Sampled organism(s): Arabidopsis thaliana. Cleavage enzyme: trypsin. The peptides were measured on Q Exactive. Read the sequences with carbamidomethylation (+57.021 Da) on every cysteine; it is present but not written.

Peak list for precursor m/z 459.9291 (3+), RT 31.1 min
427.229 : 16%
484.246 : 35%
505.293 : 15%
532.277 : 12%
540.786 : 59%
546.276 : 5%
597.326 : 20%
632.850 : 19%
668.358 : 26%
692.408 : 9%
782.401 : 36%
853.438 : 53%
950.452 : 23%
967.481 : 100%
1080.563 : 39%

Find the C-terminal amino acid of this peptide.
Arginine, symbol R.

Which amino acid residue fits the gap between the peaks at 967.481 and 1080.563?
Delta = 113.082; match: leucine or isoleucine (L/I) (residue mass 113.084).

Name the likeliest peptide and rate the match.
IAILNANYMAKR
Confidence in the match: high, 99%

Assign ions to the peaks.
* 967.481 = y8
* 540.786 = y9²⁺
* 853.438 = y7
* 1080.563 = y9
* 782.401 = y6
* 484.246 = y8²⁺
* 668.358 = y5
* 950.452 = y8-NH3
* 597.326 = y10²⁺
* 632.850 = y11²⁺
* 505.293 = y4
* 532.277 = y9-NH3²⁺
* 692.408 = b7-H2O